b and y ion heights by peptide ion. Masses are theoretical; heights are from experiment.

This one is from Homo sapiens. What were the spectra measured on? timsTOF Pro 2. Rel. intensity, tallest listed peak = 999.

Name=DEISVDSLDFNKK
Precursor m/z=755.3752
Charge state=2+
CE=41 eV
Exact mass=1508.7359
{974.431, 999} [b9]
{966.489, 926} [y8]
{851.462, 898} [y7]
{389.251, 871} [y3]
{746.320, 770} [b7]
{1152.589, 752} [y10]
{245.077, 706} [b2]
{651.346, 687} [y5]
{1265.674, 596} [y11]
{445.193, 586} [b4]
{358.161, 495} [b3]
{659.288, 458} [b6]
{536.319, 431} [y4]
{764.430, 394} [y6]
{1065.557, 330} [y9]
{859.404, 92} [b8]
END

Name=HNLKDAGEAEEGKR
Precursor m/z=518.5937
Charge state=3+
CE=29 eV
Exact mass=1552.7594
{493.288, 999} [b4]
{651.836, 984} [y12++]
{360.235, 751} [y3]
{531.247, 663} [y10++]
{473.733, 620} [y9++]
{597.773, 598} [b11++]
{618.321, 569} [y5]
{708.857, 569} [y13++]
{865.416, 532} [b8]
{468.730, 503} [b9++]
{875.422, 496} [y8]
{936.453, 496} [b9]
{679.352, 489} [b6]
{736.374, 467} [b7]
{818.400, 445} [y7]
{303.214, 438} [y2]
{608.315, 430} [b5]
{946.459, 430} [y9]
{689.358, 365} [y6]
{1061.486, 328} [y10]
{489.278, 73} [y4]
END

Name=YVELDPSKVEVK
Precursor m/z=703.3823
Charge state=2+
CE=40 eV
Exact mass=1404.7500
{901.499, 999} [y8]
{1014.583, 931} [y9]
{786.472, 914} [y7]
{1259.652, 813} [b11]
{1160.583, 728} [b10]
{1143.626, 593} [y10]
{1242.694, 559} [y11]
{620.293, 474} [b5]
END

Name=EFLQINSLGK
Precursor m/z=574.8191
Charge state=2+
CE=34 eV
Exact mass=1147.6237
{759.436, 999} [y7]
{631.377, 913} [y6]
{631.345, 518} [b5]
{404.250, 488} [y4]
{518.261, 369} [b4]
{518.293, 343} [y5]
{277.118, 336} [b2]
{872.520, 310} [y8]
{317.218, 224} [y3]
{1019.588, 171} [y9]
{390.202, 127} [b3]
END

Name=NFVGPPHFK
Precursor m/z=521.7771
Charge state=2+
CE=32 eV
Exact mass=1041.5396
{431.240, 999} [y3]
{294.181, 837} [y2]
{781.436, 714} [y7]
{361.187, 638} [b3]
{682.367, 533} [y6]
{625.346, 514} [y5]
END

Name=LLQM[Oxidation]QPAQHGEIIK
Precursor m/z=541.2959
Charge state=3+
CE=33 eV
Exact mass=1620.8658
{698.356, 999} [y12++]
{496.780, 969} [y9++]
{895.500, 969} [y8]
{992.552, 850} [y9]
{1267.646, 701} [y11]
{634.327, 693} [y11++]
{630.328, 686} [b5]
{696.404, 686} [y6]
{681.845, 671} [b12++]
{355.234, 626} [b3]
{1362.683, 619} [b12]
{824.462, 604} [y7]
{227.175, 597} [b2]
{373.281, 552} [y3]
{502.324, 544} [y4]
{754.898, 544} [y13++]
{625.303, 522} [b11++]
{560.809, 432} [y10++]
{559.345, 425} [y5]
{260.197, 380} [y2]
{738.387, 373} [b13++]
{502.269, 343} [b4]
{1249.599, 283} [b11]
{1120.611, 179} [y10]
{798.418, 67} [b7]
END

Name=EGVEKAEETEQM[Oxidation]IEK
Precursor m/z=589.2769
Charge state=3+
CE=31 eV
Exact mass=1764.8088
{512.237, 999} [y8++]
{664.333, 715} [y5]
{447.715, 635} [y7++]
{389.239, 582} [y3]
{793.376, 576} [y6]
{743.357, 562} [b7]
{276.155, 529} [y2]
{740.845, 503} [y12++]
{818.890, 503} [y14++]
{372.182, 496} [b7++]
{1102.490, 483} [b10]
{536.275, 476} [y4]
{894.424, 463} [y7]
{676.324, 404} [y11++]
{1152.509, 357} [y9]
{872.400, 298} [b8]
{1230.548, 278} [b11]
{1023.466, 192} [y8]
END

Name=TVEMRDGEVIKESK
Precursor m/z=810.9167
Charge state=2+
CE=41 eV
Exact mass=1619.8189
{491.282, 999} [y4]
{604.366, 503} [y5]
{1017.467, 503} [b9]
{889.499, 414} [y8]
{1004.526, 366} [y9]
{732.334, 357} [b6]
{1130.551, 325} [b10]
{1258.646, 219} [b11]
END

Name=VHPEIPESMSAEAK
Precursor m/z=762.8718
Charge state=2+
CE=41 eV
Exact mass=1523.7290
{723.334, 999} [y7]
{237.135, 709} [b2]
{1288.609, 586} [y12]
{463.230, 478} [b4]
{576.314, 348} [b5]
{949.430, 348} [y9]
{1107.514, 203} [b10]
{1191.556, 174} [y11]
END

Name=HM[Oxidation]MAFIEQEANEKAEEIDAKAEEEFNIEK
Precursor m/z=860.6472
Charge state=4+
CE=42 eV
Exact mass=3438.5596
{1166.533, 999} [b20++]
{888.390, 870} [b15++]
{276.155, 768} [y2]
{1102.485, 646} [b19++]
{618.809, 639} [y10++]
{438.691, 625} [b7++]
{1004.433, 605} [b8]
{654.328, 598} [y11++]
{1307.648, 591} [y11]
{602.760, 584} [b10++]
{1218.574, 578} [y21++]
{1202.051, 550} [b21++]
{1236.611, 544} [y10]
{503.282, 517} [y4]
{1066.967, 496} [b18++]
{779.393, 462} [y6]
{823.869, 442} [b14++]
{650.351, 435} [y5]
{1037.479, 428} [y8]
{1118.534, 428} [y19++]
{634.248, 421} [b5]
{711.841, 421} [y12++]
{1204.513, 421} [b10]
{1133.475, 408} [b9]
{908.436, 394} [y7]
{747.332, 387} [b6]
{1061.513, 387} [y18++]
{832.904, 380} [y14++]
{897.426, 347} [y15++]
{1266.573, 333} [b22++]
{1347.125, 326} [y23++]
{487.179, 320} [b4]
{1318.555, 313} [b11]
{416.142, 306} [b3]
{996.992, 306} [y17++]
{952.911, 238} [b16++]
{1108.516, 204} [y9]
{876.374, 170} [b7]
{1447.598, 163} [b12]
{567.241, 68} [b9++]
END